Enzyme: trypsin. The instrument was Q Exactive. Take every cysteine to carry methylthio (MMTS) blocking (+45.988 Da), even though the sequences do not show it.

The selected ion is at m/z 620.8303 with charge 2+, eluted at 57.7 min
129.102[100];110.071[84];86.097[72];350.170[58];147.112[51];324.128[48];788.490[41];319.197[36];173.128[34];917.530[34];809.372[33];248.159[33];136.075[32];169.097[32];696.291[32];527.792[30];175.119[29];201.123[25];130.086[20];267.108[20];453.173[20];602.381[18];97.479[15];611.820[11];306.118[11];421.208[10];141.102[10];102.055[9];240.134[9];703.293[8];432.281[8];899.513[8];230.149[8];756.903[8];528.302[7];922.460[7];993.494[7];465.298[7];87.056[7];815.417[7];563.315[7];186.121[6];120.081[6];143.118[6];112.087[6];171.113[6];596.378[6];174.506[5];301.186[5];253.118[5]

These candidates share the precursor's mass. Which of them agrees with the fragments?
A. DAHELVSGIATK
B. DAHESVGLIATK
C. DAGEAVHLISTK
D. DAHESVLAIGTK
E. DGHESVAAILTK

B

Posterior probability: 99%
Assigned peaks: y1 (147.112), y2 (248.159), y3 (319.197), y4 (432.281), y6 (602.381), y8 (788.490), y9 (917.530), y10(2+) (527.792), y11(2+) (563.315), b3 (324.128), b4 (453.173), b7 (696.291), b8 (809.372), b9 (922.460), b10 (993.494), y1-H2O (129.102), y1-NH3 (130.086), y2-H2O (230.149), y3-H2O (301.186), y9-H2O (899.513), b3-H2O (306.118), precursor-H2O(2+) (611.820), internal GL-CO (143.118), internal GL (171.113), internal HE (267.108), immonium L/I (86.097), immonium E (102.055), immonium H (110.071)